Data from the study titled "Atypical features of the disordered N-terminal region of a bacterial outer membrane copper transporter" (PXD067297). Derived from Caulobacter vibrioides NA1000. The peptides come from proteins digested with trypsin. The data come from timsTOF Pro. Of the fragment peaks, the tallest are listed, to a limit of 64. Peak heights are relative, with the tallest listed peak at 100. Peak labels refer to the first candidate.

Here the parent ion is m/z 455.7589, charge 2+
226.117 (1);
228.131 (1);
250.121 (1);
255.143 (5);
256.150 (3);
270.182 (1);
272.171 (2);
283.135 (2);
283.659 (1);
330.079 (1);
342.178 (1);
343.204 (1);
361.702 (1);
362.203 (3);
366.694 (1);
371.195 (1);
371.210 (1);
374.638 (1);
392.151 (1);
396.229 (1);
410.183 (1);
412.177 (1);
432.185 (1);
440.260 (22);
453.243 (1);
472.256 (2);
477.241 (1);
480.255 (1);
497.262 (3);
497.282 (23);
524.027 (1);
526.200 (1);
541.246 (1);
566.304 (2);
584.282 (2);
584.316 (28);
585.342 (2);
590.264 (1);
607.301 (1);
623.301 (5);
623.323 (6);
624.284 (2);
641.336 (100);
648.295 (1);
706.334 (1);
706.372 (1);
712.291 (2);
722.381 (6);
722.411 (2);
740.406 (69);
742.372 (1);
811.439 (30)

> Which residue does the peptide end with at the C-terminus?
R (arginine).

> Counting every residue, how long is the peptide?
10 residues.

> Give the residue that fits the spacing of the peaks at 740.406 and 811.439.
A residue mass of 71.037, that of alanine (A), matches the observed gap of 71.033.

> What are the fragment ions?
m/z 272.171: y2+ +PR
m/z 343.204: y3+ +A
m/z 440.260: y4+ +P
m/z 497.282: y5+ +G
m/z 584.316: y6+ +S
m/z 641.336: y7+ +G
m/z 740.406: y8+ +V
m/z 811.439: y9+ +A
m/z 270.182: b3+ +VAV
m/z 255.143: y2-NH3+
m/z 480.255: y5-NH3+
m/z 566.304: y6-H2O+
m/z 283.659: y6-H2O++
m/z 623.323: y7-H2O+
m/z 722.381: y8-H2O+
m/z 361.702: y8-H2O++
m/z 396.229: b5-H2O+
m/z 453.243: b6-H2O+
m/z 226.117: internal GPA

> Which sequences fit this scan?
1) VAVGSGPAPR (99%)

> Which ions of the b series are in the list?
b3.

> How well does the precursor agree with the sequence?
Referenced to the computed m/z of 455.7589, the error is 0.0 ppm.

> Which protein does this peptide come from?
Conserved hypothetical secreted protein (CCNA_03780, A0A0H3CD68), residues 148 to 157.